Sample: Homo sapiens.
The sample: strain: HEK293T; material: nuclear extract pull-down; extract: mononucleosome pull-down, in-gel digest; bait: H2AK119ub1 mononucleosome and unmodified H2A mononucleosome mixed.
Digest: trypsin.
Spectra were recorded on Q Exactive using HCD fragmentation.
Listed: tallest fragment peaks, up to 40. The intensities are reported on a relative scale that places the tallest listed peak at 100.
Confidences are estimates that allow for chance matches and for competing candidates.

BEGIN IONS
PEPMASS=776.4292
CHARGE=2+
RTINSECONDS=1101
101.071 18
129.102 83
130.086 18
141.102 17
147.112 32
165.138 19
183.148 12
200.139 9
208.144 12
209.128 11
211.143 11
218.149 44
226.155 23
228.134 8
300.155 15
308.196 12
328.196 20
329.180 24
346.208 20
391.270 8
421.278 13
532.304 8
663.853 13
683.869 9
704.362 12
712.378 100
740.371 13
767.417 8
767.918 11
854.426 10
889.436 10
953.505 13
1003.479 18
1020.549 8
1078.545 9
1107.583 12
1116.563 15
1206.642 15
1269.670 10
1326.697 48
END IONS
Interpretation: KPPLLNNAD[+57.0215]SVQAK [0.90]
Formula: C67H114N20O22 | Calculated monoisotopic mass: 1550.8417 Da | Cleavages seen: 11 of 13 | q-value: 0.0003 | Protein: Poly [ADP-ribose] polymerase 1 (PARP1, P09874) | Observed mass: 1550.844 Da | Residues whose order the peaks leave open: P3-L4, N7-A8
Identified fragments: 712.38 is y13^2+ | 129.10 is y1-H2O | 1326.70 is y12 | 218.15 is y2 | 147.11 is y1 | 329.18 is y3-NH3 | 226.16 is b2 | 346.21 is y3 | 328.20 is y3-H2O | 130.09 is y1-NH3 | 1003.48 is y9 | 101.07 is imm(Q) | 1206.64 is b11 | 1116.56 is y10 | 663.85 is y12^2+ | 421.28 is internal PPLL | 183.15 is internal PL-CO | 208.14 is b2-H2O | 704.36 is y6 | 308.20 is internal PPL | 1107.58 is b10 | 767.92 is prec-NH3^2+ | 211.14 is internal PL | 209.13 is b2-NH3 | 889.44 is y8 | 200.14 is y2-H2O | 532.30 is y5 | 228.13 is internal LN | 767.42 is prec-H2O^2+ | 1020.55 is b9